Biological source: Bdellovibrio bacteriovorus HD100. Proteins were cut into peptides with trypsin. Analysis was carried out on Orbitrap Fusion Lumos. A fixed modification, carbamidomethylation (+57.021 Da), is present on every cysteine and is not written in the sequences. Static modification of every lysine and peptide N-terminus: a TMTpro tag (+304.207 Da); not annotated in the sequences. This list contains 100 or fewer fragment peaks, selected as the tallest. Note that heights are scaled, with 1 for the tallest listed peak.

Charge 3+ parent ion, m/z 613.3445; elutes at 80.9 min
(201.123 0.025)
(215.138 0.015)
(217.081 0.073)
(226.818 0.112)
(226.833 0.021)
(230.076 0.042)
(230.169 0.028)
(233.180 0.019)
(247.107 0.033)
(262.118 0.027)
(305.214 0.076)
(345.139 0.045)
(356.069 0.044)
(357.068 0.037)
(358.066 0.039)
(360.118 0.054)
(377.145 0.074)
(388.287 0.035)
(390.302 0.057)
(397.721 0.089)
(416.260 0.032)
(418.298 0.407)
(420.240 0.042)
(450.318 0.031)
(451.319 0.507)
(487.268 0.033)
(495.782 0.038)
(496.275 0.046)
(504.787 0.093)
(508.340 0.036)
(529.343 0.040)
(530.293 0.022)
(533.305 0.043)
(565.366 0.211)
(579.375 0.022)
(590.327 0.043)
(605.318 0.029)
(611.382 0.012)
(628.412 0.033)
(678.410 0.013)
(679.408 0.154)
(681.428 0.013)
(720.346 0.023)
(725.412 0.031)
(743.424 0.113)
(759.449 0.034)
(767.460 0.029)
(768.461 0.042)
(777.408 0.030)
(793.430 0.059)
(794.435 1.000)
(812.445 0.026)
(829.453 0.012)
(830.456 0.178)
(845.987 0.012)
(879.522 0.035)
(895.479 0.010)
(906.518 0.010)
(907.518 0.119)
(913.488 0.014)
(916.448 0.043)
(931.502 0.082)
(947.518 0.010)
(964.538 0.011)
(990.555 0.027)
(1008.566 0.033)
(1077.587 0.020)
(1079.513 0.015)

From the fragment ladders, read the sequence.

The precursor has m/z 613.3445 and charge 3+, which gives a neutral mass of 1837.012 Da.

y ions, from the C-terminus, starting at water plus a proton (19.018):
y1 451.319: +432.301 = K(+304.21)
y3 743.424: +292.105 = a gap that could be E + Y
y4 830.456: +87.032 = S
y5 931.502: +101.046 = T
Final y -> MH+: 906.52 = an unresolved gap

In the b series, reading runs from the N-terminus and begins at a proton (1.007):
b1 418.298: +417.291 = L/I with the terminal +304.21
b2 565.366: +147.068 = F
b3 679.408: +114.042 = N
b4 794.435: +115.027 = D
b5 907.518: +113.083 = L/I
b6 1008.566: +101.048 = T

Partial sequence: LFNDLTS[292.105]K. I and L are not distinguished.

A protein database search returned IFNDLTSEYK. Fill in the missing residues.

292.105: EY, 292.106 by calculation
Whole peptide: calculated 1837.012 Da, measured 1837.012.

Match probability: 0.99
Peak annotations: int(LT) 215.138, int(SE) 217.081, int(ND) 230.076, int(FN) 262.118, intact tag 305.214, int(FND) 377.145, a1 390.302, b1 418.298, y1 451.319, b2 565.366, b3 679.408, y3-H2O 725.412, y3 743.424, b4-NH3 777.408, b4 794.435, y4-H2O 812.445, y4 830.456, a5 879.522, b5 907.518, y5-H2O 913.488, y5 931.502, b6-H2O 990.555, b6 1008.566, b7-H2O 1077.587